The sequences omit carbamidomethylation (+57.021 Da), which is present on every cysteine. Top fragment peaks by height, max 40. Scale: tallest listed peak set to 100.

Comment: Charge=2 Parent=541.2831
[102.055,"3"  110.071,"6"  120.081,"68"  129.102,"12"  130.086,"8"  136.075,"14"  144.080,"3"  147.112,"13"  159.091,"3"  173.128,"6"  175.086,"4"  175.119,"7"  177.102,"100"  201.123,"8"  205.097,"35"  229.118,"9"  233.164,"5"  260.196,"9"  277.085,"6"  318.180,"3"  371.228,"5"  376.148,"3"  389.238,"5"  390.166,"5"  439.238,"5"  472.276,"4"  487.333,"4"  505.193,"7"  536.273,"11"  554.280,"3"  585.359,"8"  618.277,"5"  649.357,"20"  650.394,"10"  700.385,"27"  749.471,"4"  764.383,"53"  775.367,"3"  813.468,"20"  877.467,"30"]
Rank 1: GFIDLM(ox)ELK
Assignment confidence: 0.99
Close rivals: none close
Chemical formula: C49H80N10O15S
Monoisotopic mass: 1080.5525 Da
Mass error: -0.8 ppm
Ions assigned: 147.11 [y1 +K], 260.20 [y2 +L], 389.24 [y3 +E], 536.27 [y4 +M(ox)], 649.36 [y5 +L], 764.38 [y6 +D], 877.47 [y7 +I], 439.24 [y7^2+], 205.10 [b2 +GF], 318.18 [b3 +I], 129.10 [y1-H2O], 130.09 [y1-NH3], 371.23 [y3-H2O], 472.28 [y4-CH4SO], 585.36 [y5-CH4SO], 700.39 [y6-CH4SO], 813.47 [y7-CH4SO], 177.10 [a2], 201.12 [ID-CO internal], 229.12 [ID internal], 277.09 [M(ox)E internal], 390.17 [LM(ox)E internal], 505.19 [DLM(ox)E internal], 102.06 [immonium E], 120.08 [immonium F]

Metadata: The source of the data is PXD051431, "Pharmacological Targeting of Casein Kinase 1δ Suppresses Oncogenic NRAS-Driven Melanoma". Organism: Homo sapiens. The digest was prepared with trypsin. Instrument: Q Exactive, HCD.